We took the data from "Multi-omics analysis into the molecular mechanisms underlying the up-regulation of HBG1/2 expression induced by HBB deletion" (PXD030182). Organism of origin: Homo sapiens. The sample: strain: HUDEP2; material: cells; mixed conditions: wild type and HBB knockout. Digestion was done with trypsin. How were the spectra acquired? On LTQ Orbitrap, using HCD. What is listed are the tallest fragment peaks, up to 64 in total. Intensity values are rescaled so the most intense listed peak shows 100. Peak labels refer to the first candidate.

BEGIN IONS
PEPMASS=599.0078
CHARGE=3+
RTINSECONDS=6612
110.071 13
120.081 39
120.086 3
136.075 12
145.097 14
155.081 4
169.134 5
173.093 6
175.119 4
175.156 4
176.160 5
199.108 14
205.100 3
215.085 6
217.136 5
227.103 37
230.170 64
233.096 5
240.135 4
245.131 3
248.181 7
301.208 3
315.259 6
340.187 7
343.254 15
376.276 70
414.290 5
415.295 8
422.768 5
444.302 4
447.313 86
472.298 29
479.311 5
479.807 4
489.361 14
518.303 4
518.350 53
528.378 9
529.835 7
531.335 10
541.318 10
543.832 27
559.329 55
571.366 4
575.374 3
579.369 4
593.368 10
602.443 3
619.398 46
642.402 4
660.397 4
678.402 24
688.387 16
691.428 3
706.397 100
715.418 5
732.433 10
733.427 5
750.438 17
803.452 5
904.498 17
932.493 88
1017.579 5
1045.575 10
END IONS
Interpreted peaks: 376.276 y1+ +K(tmt); 447.313 y2+ +A; 518.350 y3+ +A; 619.398 y4+ +T; 750.438 y5+ +M; 343.254 b1+ +(tmt)-L; 472.298 b2+ +E; 559.329 b3+ +S; 706.397 b4+ +F; 803.452 b5+ +P; 932.493 b6+ +E; 1045.575 b7+ +L; 732.433 y5-H2O+; 541.318 b3-H2O+; 688.387 b4-H2O+; 315.259 a1+; 444.302 a2+; 531.335 a3+; 678.402 a4+; 904.498 a6+; 1017.579 a7+; 145.097 internal TA-CO; 155.081 internal TA-H2O; 173.093 internal TA; 199.108 internal PE-CO; 205.100 internal MT-CO; 215.085 internal MT-H2O; 227.103 internal PE; 233.096 internal MT; 245.131 internal FP; 340.187 internal PEL; 120.081 Imm-F; 230.170 whole tag
Candidate sequences:
1. (tmt)-LESFPELMTAAK(tmt) (confidence 0.99)
Modifications: a TMT 6/10/11-plex tag on the N-terminus and a TMT 6/10/11-plex tag on K12; Chemical formula: C76[13C]8H137N15[15N]2O23S; Monoisotopic mass: 1794.0003 Da; Precursor error: +0.7 ppm; Intensity explained: 81%; Order not shown by the fragments: none